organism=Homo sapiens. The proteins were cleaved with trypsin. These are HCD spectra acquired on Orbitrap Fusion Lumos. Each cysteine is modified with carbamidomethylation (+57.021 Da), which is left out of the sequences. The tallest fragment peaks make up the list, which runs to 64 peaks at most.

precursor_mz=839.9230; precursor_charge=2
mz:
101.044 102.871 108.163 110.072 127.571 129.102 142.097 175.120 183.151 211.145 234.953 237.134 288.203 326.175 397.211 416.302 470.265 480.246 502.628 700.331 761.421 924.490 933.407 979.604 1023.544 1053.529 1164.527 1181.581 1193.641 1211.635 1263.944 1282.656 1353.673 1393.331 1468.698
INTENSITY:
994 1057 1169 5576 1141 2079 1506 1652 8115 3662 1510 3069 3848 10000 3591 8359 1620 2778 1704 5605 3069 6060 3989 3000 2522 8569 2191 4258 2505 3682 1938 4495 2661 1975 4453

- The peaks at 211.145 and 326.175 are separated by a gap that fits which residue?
  Taking the difference yields 115.030, in agreement with aspartate (D), residue mass 115.027.

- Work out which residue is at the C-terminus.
  That is lysine (K).

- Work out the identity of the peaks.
  416.302 y3, 761.421 y6, 924.490 y7, 1053.529 y8, 1181.581 y9, 1353.673 y11, 1468.698 y12, 211.145 b2, 326.175 b3, 397.211 b4, 129.102 y1-H2O, 480.246 b5-H2O, 183.151 a2

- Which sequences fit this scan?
  PLDATQEYTEDLRK
Certainty: 0.99

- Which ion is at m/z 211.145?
  The peak at m/z 211.145 is b2: the first 2 residues (PL), charge 1+.

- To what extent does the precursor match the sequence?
  m/z calculated: 839.9178. Resulting error: +6.2 ppm.

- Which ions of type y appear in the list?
  y3, y6, y7, y8, y9, y11 and y12.

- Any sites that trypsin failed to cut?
  1 skipped, after R13.